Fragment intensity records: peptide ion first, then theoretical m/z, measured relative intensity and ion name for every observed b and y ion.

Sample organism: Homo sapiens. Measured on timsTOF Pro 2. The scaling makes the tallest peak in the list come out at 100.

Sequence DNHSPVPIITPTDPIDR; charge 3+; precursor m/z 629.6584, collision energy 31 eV
> 374.175: 55 <b7++>
> 407.209: 91 <y7++>
> 430.717: 56 <b8++>
> 454.168: 38 <b4>
> 457.733: 37 <y8++>
> 487.259: 43 <b9++>
> 500.283: 100 <y4>
> 537.783: 39 <b10++>
> 551.221: 31 <b5>
> 615.310: 43 <y5>
> 650.289: 81 <b6>
> 716.357: 48 <y6>
> 717.404: 32 <y13++>
> 813.410: 41 <y7>
> 860.426: 68 <b8>
> 914.458: 52 <y8>
> 973.510: 27 <b9>
> 1027.542: 37 <y9>
> 1074.558: 30 <b10>

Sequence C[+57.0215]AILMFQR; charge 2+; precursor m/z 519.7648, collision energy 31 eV
> 232.075: 68 <b2>
> 303.178: 94 <y2>
> 345.159: 100 <b3>
> 450.246: 77 <y3>
> 581.286: 70 <y4>
> 694.370: 61 <y5>
> 807.455: 64 <y6>
> 878.492: 28 <y7>

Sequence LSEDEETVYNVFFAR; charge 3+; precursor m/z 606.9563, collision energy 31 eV
> 393.224: 76 <y3>
> 540.293: 100 <y4>
> 639.361: 74 <y5>
> 703.278: 38 <b6>
> 753.404: 75 <y6>
> 903.394: 75 <b8>
> 916.468: 75 <y7>
> 1116.584: 73 <y9>